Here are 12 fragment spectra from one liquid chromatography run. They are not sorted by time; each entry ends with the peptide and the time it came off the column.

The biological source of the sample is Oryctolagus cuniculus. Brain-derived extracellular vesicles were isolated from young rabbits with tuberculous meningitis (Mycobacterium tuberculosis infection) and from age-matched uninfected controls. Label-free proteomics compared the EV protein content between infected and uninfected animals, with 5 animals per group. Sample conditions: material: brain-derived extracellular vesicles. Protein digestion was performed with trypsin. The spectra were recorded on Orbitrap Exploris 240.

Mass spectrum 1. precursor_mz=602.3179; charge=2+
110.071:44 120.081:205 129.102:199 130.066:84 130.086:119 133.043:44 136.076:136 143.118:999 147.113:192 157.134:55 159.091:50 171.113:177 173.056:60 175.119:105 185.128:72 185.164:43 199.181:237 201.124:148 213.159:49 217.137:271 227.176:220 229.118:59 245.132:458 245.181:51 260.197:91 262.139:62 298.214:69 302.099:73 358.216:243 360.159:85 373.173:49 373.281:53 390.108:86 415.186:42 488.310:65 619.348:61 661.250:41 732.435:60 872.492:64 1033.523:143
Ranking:
1. GIGDELMDLLK: 99%
Fragment annotation: 143.118: a2, 129.102: y1-H2O, 147.113: y1, 171.113: b2, 1033.523: y9, 130.086: y1-NH3, 260.197: y2, 360.159: LMD internal, 302.099: GDE internal, 488.310: y4, 619.348: y5, 732.435: y6, 373.281: y3
Eluted at 71.8 min

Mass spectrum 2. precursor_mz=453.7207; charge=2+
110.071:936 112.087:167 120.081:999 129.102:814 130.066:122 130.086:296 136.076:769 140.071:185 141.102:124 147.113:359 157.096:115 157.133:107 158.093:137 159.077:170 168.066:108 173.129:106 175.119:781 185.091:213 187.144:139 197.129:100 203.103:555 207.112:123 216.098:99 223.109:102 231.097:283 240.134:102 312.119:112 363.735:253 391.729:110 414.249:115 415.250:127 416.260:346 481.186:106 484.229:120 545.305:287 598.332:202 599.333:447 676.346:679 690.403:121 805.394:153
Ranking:
1. TEMEAGLR: 99%
Fragment annotation: 175.119: y1, 676.346: y6, 203.103: a2, 416.260: y4, 545.305: y5, 231.097: b2, 112.087: imm R-NH3, 805.394: y7, 158.093: y1-NH3
Eluted at 27.8 min

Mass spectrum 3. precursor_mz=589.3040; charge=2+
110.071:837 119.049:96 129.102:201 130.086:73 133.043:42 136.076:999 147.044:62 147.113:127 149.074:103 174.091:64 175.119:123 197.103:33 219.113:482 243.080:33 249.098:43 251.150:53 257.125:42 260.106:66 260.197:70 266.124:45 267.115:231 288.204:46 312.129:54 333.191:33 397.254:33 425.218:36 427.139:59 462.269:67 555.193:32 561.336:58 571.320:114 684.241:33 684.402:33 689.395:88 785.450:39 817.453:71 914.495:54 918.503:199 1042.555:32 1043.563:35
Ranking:
1. MQTQQVSSLR: 99%
Fragment annotation: 918.503: y8, 175.119: y1, 689.395: y6, 817.453: y7, 462.269: y4, 260.106: b2, 561.336: y5, 288.204: y2, 243.080: b2-NH3
Further peaks fit a co-eluting peptide: YMC(+57.02)EHQETISSHLK/3 at m/z 588.27, with 147.113: y1, 260.197: y2, 397.254: y3, 571.320: y5, 684.402: y6, 785.450: y7, 914.495: y8, 1042.555: y9
Eluted at 28.7 min

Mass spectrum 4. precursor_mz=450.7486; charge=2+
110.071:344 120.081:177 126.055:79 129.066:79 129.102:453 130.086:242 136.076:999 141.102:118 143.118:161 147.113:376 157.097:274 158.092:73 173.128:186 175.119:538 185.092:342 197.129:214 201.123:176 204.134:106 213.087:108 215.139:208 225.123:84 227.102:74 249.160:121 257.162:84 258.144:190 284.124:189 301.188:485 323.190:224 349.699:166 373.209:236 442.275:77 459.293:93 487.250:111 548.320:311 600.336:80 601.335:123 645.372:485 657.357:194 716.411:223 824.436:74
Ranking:
1. SPAPPLYR: 85%
2. ELGLNPEK isolated at M+1: 5%
Fragment annotation (top candidate): 136.076: imm Y, 175.119: y1, 645.372: y5, 185.092: b2, 548.320: y4, 157.097: a2, 323.190: y5(2+), 716.411: y6, 158.092: y1-NH3
Eluted at 31.8 min

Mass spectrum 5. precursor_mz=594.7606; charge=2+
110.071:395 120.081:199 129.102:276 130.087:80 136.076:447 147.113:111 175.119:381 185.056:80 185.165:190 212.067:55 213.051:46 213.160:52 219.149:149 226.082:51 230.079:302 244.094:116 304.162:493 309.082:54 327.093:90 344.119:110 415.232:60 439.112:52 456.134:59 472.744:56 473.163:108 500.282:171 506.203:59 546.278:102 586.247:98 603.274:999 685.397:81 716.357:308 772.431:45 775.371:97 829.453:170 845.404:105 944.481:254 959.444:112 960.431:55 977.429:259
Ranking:
1. DNNELPSDER: 99%
Fragment annotation: 603.274: y5, 304.162: y2, 175.119: y1, 716.357: y6, 230.079: b2, 244.094: NE internal, 959.444: y8, 344.119: b3, 473.163: b4, 845.404: y7, 586.247: b5, 327.093: b3-NH3, 456.134: b4-NH3, 212.067: b2-H2O, 226.082: NE-H2O internal, 213.051: b2-NH3
Eluted at 26.3 min

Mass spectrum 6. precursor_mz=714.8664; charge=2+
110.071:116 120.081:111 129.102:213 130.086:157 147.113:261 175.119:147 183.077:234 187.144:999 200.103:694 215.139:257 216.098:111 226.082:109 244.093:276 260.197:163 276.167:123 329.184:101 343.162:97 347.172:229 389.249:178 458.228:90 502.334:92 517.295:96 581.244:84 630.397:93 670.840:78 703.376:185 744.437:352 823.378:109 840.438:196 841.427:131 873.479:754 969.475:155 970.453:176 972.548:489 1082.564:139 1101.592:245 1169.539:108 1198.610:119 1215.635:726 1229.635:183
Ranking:
1. AQFLEHWQELK: 99%
Fragment annotation: 200.103: b2, 147.113: y1, 183.077: b2-NH3, 347.172: b3, 129.102: y1-H2O, 840.438: y6, 703.376: y5, 1229.635: y9, 260.197: y2, 130.086: y1-NH3, 969.475: y7, 1082.564: y8, 110.071: imm H, 120.081: imm F, 1169.539: b9, 517.295: y4, 581.244: EHWQ internal, 670.840: y10-NH3(2+)
Eluted at 48.1 min

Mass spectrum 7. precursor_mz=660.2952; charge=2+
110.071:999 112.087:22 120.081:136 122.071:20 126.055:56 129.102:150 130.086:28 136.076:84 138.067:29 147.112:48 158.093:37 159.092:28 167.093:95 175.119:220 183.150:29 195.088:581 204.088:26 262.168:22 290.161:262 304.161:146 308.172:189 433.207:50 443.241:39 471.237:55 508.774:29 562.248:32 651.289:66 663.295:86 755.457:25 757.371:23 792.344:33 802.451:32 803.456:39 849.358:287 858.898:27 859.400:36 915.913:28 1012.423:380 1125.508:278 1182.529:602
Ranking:
1. HGLYGETEEER: 99%
Fragment annotation: 110.071: imm H, 1182.529: y10, 195.088: b2, 1012.423: y8, 849.358: y7, 1125.508: y9, 290.161: b3-H2O, 175.119: y1, 308.172: b3, 304.161: y2, 167.093: a2, 663.295: y5, 136.076: imm Y, 651.289: parent-H2O(2+), 471.237: b4, 433.207: y3, 443.241: a4, 158.093: y1-NH3, 792.344: y6, 562.248: y4, 112.087: imm R-NH3
Eluted at 24.4 min

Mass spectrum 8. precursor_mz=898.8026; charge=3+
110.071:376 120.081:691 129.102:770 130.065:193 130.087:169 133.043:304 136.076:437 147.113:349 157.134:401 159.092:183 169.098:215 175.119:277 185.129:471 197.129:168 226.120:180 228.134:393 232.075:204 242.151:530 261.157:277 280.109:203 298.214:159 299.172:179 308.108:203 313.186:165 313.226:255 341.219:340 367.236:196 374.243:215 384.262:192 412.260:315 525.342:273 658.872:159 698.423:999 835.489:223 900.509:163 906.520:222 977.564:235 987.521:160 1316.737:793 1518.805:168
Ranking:
1. ALGVALLAC(+57.02)FC(+57.02)SDPELAAHPQVLNK: 90%
Fragment annotation: 698.423: y6, 1316.737: y12, 129.102: y1-H2O, 120.081: imm F, 242.151: b3, 185.129: b2, 157.134: a2, 228.134: QV internal, 110.071: imm H, 147.113: y1, 341.219: b4, 412.260: b5, 133.043: imm C(cam), 261.157: y2, 525.342: b6, 313.226: a4, 977.564: y9, 835.489: y7, 906.520: y8, 374.243: y3, 232.075: AC(+57.02) internal, 308.108: C(+57.02)F internal, 384.262: a5, 226.120: PQ internal, 130.087: y1-NH3, 1518.805: y14, 298.214: ALL internal, 658.872: y12(2+)
Eluted at 67.1 min

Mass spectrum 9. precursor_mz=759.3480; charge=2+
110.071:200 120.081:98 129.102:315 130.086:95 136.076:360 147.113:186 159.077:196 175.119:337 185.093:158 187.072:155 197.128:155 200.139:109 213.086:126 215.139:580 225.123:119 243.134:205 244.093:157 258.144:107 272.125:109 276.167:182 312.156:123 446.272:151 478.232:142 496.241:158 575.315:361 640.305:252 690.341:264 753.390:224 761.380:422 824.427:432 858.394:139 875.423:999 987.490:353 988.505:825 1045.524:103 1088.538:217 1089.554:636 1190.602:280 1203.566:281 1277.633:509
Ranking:
1. DAQDTYAINSYTR: 99%
Fragment annotation: 824.427: y7, 136.076: imm Y, 987.490: y8, 175.119: y1, 1203.566: y10, 640.305: y5, 753.390: y6, 1088.538: y9, 159.077: a2, 276.167: y2, 187.072: b2, 478.232: INSY internal
Eluted at 41.5 min

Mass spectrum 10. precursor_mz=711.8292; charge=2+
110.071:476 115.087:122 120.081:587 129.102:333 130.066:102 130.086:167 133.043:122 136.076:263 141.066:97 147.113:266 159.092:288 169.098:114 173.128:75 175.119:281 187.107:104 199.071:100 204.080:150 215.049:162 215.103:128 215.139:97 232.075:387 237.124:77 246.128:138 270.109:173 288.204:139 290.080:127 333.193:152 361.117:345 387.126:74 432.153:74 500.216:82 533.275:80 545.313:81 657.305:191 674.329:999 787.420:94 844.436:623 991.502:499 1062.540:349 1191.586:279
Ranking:
1. AC(+57.02)EAFGIPC(+57.02)ELR: 99%
Fragment annotation: 674.329: y5, 844.436: y7, 120.081: imm F, 991.502: y8, 232.075: b2, 1062.540: y9, 361.117: b3, 175.119: y1, 1191.586: y10, 657.305: y5-NH3, 204.080: a2, 288.204: y2, 290.080: C(+57.02)E internal, 133.043: imm C(cam), 787.420: y6, 500.216: IPC(+57.02)E internal, 432.153: b4
Eluted at 53.7 min

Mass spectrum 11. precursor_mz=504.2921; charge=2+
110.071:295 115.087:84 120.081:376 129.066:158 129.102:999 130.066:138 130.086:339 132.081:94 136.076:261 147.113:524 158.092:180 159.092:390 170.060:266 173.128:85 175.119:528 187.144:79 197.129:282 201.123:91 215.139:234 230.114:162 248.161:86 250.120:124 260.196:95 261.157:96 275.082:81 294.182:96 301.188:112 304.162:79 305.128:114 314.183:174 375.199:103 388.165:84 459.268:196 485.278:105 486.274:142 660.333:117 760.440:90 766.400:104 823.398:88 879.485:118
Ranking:
1. KLETELFK: 99%
Fragment annotation: 129.102: y1-H2O, 147.113: y1, 120.081: imm F, 130.086: y1-NH3, 879.485: y7, 766.400: y6, 294.182: y2
Eluted at 35.9 min

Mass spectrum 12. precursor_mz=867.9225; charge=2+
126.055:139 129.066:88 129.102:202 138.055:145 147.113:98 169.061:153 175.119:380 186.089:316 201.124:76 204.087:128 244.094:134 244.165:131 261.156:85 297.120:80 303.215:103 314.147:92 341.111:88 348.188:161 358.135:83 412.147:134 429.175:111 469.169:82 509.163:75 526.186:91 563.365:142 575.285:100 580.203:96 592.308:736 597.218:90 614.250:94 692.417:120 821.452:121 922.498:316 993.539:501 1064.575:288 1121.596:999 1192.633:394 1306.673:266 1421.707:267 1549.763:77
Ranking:
1. GQQDNAGAATEEFIKR: 99%
Fragment annotation: 1121.596: y10, 993.539: y8, 1192.633: y11, 175.119: y1, 922.498: y7, 186.089: b2, 1064.575: y9, 1421.707: y13, 1306.673: y12, 169.061: b2-NH3, 563.365: y4, 244.094: QD internal, 412.147: b4-NH3, 821.452: y6, 692.417: y5, 429.175: b4, 303.215: y2, 614.250: b6, 314.147: b3, 526.186: b5-NH3, 597.218: b6-NH3, 129.066: AG internal, 358.135: QDN internal, 297.120: b3-NH3, 1549.763: y14
Eluted at 36.4 min